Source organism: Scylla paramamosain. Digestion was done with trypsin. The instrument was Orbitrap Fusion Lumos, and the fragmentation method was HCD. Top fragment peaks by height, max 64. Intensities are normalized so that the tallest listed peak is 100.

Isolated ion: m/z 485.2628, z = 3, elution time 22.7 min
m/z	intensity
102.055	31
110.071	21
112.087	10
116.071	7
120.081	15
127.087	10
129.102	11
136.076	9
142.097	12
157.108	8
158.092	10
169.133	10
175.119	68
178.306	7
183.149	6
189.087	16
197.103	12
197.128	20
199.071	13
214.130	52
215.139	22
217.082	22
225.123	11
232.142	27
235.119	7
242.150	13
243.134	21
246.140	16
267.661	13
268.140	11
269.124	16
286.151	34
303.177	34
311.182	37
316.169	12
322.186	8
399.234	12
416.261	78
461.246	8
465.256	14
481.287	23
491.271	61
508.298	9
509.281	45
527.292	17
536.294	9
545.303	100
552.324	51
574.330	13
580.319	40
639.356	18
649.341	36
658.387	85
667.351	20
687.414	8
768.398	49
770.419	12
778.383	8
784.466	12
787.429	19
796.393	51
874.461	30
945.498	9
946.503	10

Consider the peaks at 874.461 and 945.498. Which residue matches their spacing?
The gap equals 71.037 and corresponds to alanine (A), which has a residue mass of 71.037.

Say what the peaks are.
y1 (175.119); y2 (303.177); y3 (416.261); y4 (545.303); y5 (658.387); y6 (787.429); y7 (874.461); y8 (945.498); y12²⁺ (649.341); b2 (214.130); b3 (311.182); b5 (509.281); b6 (580.319); b7 (667.351); b8 (796.393); y1-H2O (157.108); y1-NH3 (158.092); y2-NH3 (286.151); y3-NH3 (399.234); y4-H2O (527.292); b2-NH3 (197.103); b5-H2O (491.271); b5-H2O²⁺ (246.140); b8-H2O (778.383); a5 (481.287); a6 (552.324); a7 (639.356); a8 (768.398); SE-CO internal (189.087); SE-H2O internal (199.071); EL-CO internal (215.139); SE internal (217.082); EL-H2O internal (225.123); LQ internal (242.150); EL internal (243.134); immonium E (102.055); immonium R-NH3 (112.087); y8 13C (946.503)

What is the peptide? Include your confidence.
{"RGPPTASELELQR": 0.99}

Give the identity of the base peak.
The peak at m/z 545.303 is assigned to y4, which represents the last 4 residues (ELQR), charge 1+.